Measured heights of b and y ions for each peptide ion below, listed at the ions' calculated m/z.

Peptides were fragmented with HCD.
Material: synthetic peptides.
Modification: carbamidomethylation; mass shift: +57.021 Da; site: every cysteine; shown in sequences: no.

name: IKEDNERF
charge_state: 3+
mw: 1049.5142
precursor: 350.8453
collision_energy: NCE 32
mz: [166.086, 242.186, 322.187, 371.229, 451.230, 469.222, 486.256, 565.273, 680.300, 809.342]
ab: [26, 8, 54, 10, 61, 22, 11, 43, 53, 100]
annotation: ["y1", "b2", "y2", "b3", "y3", "y7²⁺", "b4", "y4", "y5", "y6"]

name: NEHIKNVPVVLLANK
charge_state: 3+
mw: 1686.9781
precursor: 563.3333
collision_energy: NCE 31
mz: [147.113, 244.093, 261.156, 279.684, 329.218, 332.193, 368.690, 381.152, 418.225, 427.279, 445.277, 466.751, 476.813, 494.236, 516.285, 558.361, 565.819, 597.882, 622.331, 657.429, 722.954, 736.374, 756.498, 835.442, 853.551, 932.495, 952.619, 1031.563, 1066.662, 1130.632, 1194.757]
ab: [14, 8, 25, 2, 2, 32, 18, 34, 32, 93, 45, 30, 2, 28, 29, 64, 17, 4, 22, 100, 9, 18, 35, 52, 83, 1, 2, 4, 1, 2, 2]
annotation: ["y1", "b2", "y2", "y5²⁺", "y6²⁺", "y3", "b6²⁺", "b3", "b7²⁺", "y8²⁺", "y4", "b8²⁺", "y9²⁺", "b4", "b9²⁺", "y5", "b10²⁺", "y11²⁺", "b5", "y6", "y13²⁺", "b6", "y7", "b7", "y8", "b8", "y9", "b9", "y10", "b10", "y11"]

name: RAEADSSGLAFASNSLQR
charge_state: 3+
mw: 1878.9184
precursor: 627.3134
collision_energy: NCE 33
mz: [175.119, 272.130, 303.178, 357.188, 387.672, 416.262, 428.225, 444.215, 479.733, 503.294, 543.252, 617.337, 630.284, 689.323, 704.369, 717.316, 774.338, 775.406, 887.422, 922.474, 958.459, 993.511, 1105.527]
ab: [13, 2, 7, 3, 4, 6, 3, 10, 7, 12, 15, 20, 3, 1, 70, 5, 100, 64, 40, 58, 67, 25, 5]
annotation: ["y1", "b5²⁺", "y2", "b3", "b8²⁺", "y3", "b4", "b9²⁺", "b10²⁺", "y4", "b5", "y5", "b6", "b14²⁺", "y6", "b7", "b8", "y7", "b9", "y8", "b10", "y9", "b11"]

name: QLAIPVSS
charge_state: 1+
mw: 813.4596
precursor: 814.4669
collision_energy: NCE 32
mz: [193.082, 242.150, 292.150, 313.187, 389.203, 426.271, 502.287, 523.324, 622.392]
ab: [4, 54, 3, 100, 60, 12, 8, 1, 1]
annotation: ["y2", "b2", "y3", "b3", "y4", "b4", "y5", "b5", "b6"]

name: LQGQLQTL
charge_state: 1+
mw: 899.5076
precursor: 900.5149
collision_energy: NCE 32
mz: [132.102, 233.150, 242.150, 299.171, 361.208, 427.230, 474.292, 540.314, 602.351, 659.372, 668.373, 769.420, 787.431]
ab: [7, 5, 100, 64, 10, 79, 4, 36, 1, 3, 9, 9, 2]
annotation: ["y1", "y2", "b2", "b3", "y3", "b4", "y4", "b5", "y5", "y6", "b6", "b7", "y7"]

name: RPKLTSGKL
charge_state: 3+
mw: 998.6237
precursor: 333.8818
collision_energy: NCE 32
mz: [132.102, 248.174, 254.161, 260.197, 317.218, 370.724, 382.256, 404.250, 434.772, 495.340, 505.298, 596.388, 618.382, 683.420, 740.441]
ab: [27, 21, 71, 20, 21, 4, 100, 30, 9, 9, 29, 3, 3, 3, 14]
annotation: ["y1", "b4²⁺", "b2", "y2", "y3", "b7²⁺", "b3", "y4", "b8²⁺", "b4", "y5", "b5", "y6", "b6", "b7"]

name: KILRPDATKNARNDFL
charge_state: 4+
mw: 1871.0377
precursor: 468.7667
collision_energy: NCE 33
mz: [132.102, 242.186, 256.189, 279.170, 362.229, 397.748, 448.272, 455.609, 489.262, 493.623, 506.599, 511.371, 512.319, 531.966, 544.294, 569.341, 575.304, 580.988, 581.988, 664.341, 723.451, 735.378, 794.488, 797.445, 849.421, 895.536]
ab: [94, 3, 2, 11, 6, 3, 6, 2, 30, 3, 1, 1, 5, 100, 10, 2, 13, 9, 11, 2, 4, 5, 1, 11, 5, 3]
annotation: ["y1", "b2", "b4²⁺", "y2", "b6²⁺", "b7²⁺", "b8²⁺", "b12³⁺", "y8²⁺", "b13³⁺", "y13³⁺", "b4", "b9²⁺", "b14³⁺", "y14³⁺", "b10²⁺", "y10²⁺", "b15³⁺", "y15³⁺", "y5", "b6", "y6", "b7", "b14²⁺", "y7", "b8"]

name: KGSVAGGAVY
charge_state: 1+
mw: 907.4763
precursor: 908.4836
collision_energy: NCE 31
mz: [182.081, 186.124, 273.156, 281.150, 372.224, 443.261, 500.283, 537.267, 557.304, 628.341, 636.335, 727.410, 780.389]
ab: [2, 7, 11, 6, 28, 36, 17, 4, 24, 100, 2, 90, 2]
annotation: ["y1", "b2", "b3", "y2", "b4", "b5", "b6", "y6", "b7", "b8", "y7", "b9", "y9"]

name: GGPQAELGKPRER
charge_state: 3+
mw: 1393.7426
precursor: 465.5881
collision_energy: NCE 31
mz: [115.050, 175.119, 212.103, 279.161, 340.162, 343.209, 371.720, 411.199, 492.783, 528.301, 557.315, 592.331, 640.857]
ab: [2, 7, 2, 1, 2, 2, 6, 2, 26, 100, 2, 46, 16]
annotation: ["b2", "y1", "b3", "y4²⁺", "b4", "y5²⁺", "y6²⁺", "b5", "y8²⁺", "y9²⁺", "y4", "y10²⁺", "y11²⁺"]

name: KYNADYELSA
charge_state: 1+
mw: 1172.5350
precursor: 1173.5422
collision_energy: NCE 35
mz: [177.087, 290.171, 292.166, 406.208, 419.214, 477.246, 592.273, 755.336, 884.378, 997.463, 1084.495]
ab: [5, 4, 19, 38, 1, 47, 100, 34, 50, 29, 11]
annotation: ["y2", "y3", "b2", "b3", "y4", "b4", "b5", "b6", "b7", "b8", "b9"]

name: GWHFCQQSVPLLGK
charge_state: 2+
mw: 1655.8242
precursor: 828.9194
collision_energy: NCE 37
mz: [147.113, 204.134, 317.218, 381.167, 430.302, 516.211, 527.355, 528.235, 626.424, 688.266, 713.456, 800.409, 816.325, 944.383, 1031.415, 1129.603, 1130.484]
ab: [24, 64, 65, 66, 12, 3, 100, 16, 3, 13, 3, 5, 15, 14, 13, 5, 14]
annotation: ["y1", "y2", "y3", "b3", "y4", "b8²⁺", "y5", "b4", "y6", "b5", "y7", "y13²⁺", "b6", "b7", "b8", "y10", "b9"]

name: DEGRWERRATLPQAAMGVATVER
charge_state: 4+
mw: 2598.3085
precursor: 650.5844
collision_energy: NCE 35
mz: [175.119, 245.077, 252.642, 304.162, 403.230, 419.874, 431.726, 457.569, 489.920, 504.278, 532.606, 543.265, 556.285, 575.315, 578.784, 579.964, 609.672, 615.319, 623.644, 642.651, 671.861, 674.383, 675.674, 685.850, 699.353, 731.405, 734.376, 773.321, 798.406, 833.924, 862.445, 869.443, 933.482, 934.963, 963.474, 1004.519]
ab: [41, 2, 2, 7, 16, 2, 2, 5, 19, 42, 100, 2, 92, 99, 1, 78, 1, 1, 11, 31, 5, 20, 5, 7, 3, 97, 5, 4, 25, 21, 42, 27, 14, 3, 13, 8]
annotation: ["y1", "b2", "y4²⁺", "y2", "y3", "b10³⁺", "y8²⁺", "b11³⁺", "b12³⁺", "y4", "b13³⁺", "b8²⁺", "b14³⁺", "y5", "b9²⁺", "b15³⁺", "y17³⁺", "y12²⁺", "b16³⁺", "b17³⁺", "y13²⁺", "y6", "b18³⁺", "b11²⁺", "b19³⁺", "y7", "b12²⁺", "b6", "b13²⁺", "b14²⁺", "y8", "b15²⁺", "y9", "b16²⁺", "b17²⁺", "y10"]